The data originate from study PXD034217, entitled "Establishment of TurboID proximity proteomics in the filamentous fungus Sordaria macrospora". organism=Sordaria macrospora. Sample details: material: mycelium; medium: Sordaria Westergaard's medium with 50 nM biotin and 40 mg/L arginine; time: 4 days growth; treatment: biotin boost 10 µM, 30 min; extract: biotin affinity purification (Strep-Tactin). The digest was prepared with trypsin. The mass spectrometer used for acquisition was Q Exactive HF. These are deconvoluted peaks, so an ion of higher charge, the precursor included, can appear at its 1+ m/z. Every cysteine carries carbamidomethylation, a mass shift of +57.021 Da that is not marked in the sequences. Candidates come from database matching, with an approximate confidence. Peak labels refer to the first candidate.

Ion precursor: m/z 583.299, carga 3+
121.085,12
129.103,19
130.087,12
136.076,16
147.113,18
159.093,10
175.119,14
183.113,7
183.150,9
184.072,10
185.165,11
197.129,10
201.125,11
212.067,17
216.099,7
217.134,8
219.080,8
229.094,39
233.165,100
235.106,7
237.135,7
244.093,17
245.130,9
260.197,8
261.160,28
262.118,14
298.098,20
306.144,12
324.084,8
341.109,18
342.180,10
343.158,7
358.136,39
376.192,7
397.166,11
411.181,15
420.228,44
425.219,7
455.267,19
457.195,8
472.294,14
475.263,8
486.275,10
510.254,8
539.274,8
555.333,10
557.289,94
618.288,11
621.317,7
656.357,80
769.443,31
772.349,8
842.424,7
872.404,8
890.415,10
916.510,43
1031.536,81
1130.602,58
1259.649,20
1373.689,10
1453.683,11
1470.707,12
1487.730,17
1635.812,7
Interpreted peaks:
  233.165 a2
  557.289 y4
  1031.536 y8
  656.357 y5
  1130.602 y9
  420.228 y3
  916.510 y7
  358.136 internal NNE
  229.094 internal NN
  769.443 y6
  261.160 b2
  298.098 internal HC
  1259.649 y10
  129.103 y1-H2O
  147.113 y1
  244.093 internal NE
  1487.730 y12
  411.181 internal HCL
  262.118 internal FN
  130.087 y1-NH3
  397.166 internal VHC
  618.288 b5
  1373.689 y11
  260.197 y2
  510.254 internal IVHC
  539.274 y4-H2O
  621.317 y10-H2O 2+
  216.099 internal NE-CO
  237.135 internal VH
Putative IDs:
1. LFNNEVDFIVHCLK (0.99)
PTMs: only the fixed ones
Chemical formula: C80H122N20O22S
Calculated mass: 1746.8763 Da
Intensity explained: 71%
Backbone bonds with an ion: 12 of 13
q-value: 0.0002
Protein: Porphobilinogen deaminase (SMACR_07975, A0A8S8ZMP3)
Location: 72-85
Species: Sordaria macrospora
Neutral mass: 1746.875 Da
Stretches of unproven order: L1-F2